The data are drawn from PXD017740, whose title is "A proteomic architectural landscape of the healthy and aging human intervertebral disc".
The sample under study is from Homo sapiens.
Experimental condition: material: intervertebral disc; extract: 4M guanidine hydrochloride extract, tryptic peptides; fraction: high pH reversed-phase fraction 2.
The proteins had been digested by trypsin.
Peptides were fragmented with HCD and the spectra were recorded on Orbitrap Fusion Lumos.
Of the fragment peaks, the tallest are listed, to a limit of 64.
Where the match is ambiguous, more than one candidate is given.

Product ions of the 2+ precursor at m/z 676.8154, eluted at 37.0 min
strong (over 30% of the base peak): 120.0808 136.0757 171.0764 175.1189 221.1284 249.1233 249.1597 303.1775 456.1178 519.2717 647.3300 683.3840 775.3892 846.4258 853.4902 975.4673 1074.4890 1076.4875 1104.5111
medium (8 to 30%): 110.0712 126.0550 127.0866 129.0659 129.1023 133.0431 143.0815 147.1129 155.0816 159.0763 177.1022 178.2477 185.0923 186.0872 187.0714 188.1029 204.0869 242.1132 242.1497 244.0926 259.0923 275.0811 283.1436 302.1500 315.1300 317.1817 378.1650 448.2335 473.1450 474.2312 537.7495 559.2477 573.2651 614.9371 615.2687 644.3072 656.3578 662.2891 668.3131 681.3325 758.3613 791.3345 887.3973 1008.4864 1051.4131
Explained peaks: 175.1189 is y1 +R, 448.2335 is y3 +C[Carbamidomethyl]L, 519.2717 is y4 +A, 647.3300 is y5 +Q, 775.3892 is y6 +Q, 846.4258 is y7 +A, 975.4673 is y8 +E, 1104.5111 is y9 +E, 249.1233 is b2 +TF, 378.1650 is b3 +E, 758.3613 is y6-NH3, 887.3973 is b8-H2O, 221.1284 is a2, 120.0808 is Imm-F, 133.0431 is Imm-C(cam)
Possible identities:
  TFEEAQQAC[Carbamidomethyl]LR [99%]
Modified residues: carbamidomethylation on C9 | Chemical formula: C56H89N17O20S | Monoisotopic mass: 1351.6190 Da | Mass error: -2.1 ppm | Intensity explained: 35% | Cleavages seen: 8 of 10